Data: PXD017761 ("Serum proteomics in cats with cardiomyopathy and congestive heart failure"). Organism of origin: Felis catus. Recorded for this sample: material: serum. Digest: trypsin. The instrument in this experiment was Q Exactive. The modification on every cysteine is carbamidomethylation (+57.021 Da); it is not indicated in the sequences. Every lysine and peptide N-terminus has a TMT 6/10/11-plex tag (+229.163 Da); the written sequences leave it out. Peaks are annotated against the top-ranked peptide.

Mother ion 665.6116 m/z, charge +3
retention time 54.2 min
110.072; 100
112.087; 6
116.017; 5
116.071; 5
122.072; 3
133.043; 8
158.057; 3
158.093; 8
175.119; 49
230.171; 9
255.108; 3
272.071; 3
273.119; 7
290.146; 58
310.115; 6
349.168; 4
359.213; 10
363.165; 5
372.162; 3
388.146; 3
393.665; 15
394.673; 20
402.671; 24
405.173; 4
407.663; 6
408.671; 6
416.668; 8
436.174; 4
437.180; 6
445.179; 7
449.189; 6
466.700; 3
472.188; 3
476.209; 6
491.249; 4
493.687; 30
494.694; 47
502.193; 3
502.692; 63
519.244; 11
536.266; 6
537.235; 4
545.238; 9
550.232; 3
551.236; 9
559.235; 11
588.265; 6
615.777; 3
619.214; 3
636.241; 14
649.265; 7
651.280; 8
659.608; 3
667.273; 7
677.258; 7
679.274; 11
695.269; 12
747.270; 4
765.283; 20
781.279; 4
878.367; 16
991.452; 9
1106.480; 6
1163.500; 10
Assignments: 175.12 (y1 +R), 290.15 (y2 +D), 405.17 (y3 +D), 476.21 (y4 +A), 636.24 (y5 +C), 765.28 (y6 +E), 878.37 (y7 +L), 991.45 (y8 +L), 1106.48 (y9 +D), 1163.50 (y10 +G), 359.21 (b1 +E), 519.24 (b2 +C), 679.27 (b3 +C), 416.67 (b4++ +H(+15.99)), 445.18 (b5++ +G), 502.69 (b6++ +D), 559.24 (b7++ +L), 615.78 (b8++ +L), 158.09 (y1-NH3), 273.12 (y2-NH3), 388.15 (y3-NH3), 619.21 (y5-NH3), 747.27 (y6-H2O), 407.66 (b4-H2O++), 436.17 (b5-H2O++), 493.69 (b6-H2O++), 550.23 (b7-H2O++), 491.25 (a2), 651.28 (a3), 659.61 (precursor-H2O+++), 110.07 (immonium H), 112.09 (immonium R-NH3), 133.04 (immonium C(cam)), 230.17 (whole tag)
Top hit: ECCH(+15.99)GDLLECADDR - 0.90
PTMs: oxidation on H4
Precursor mass error: -0.1 ppm
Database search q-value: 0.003
Precursor neutral mass: 1993.813 Da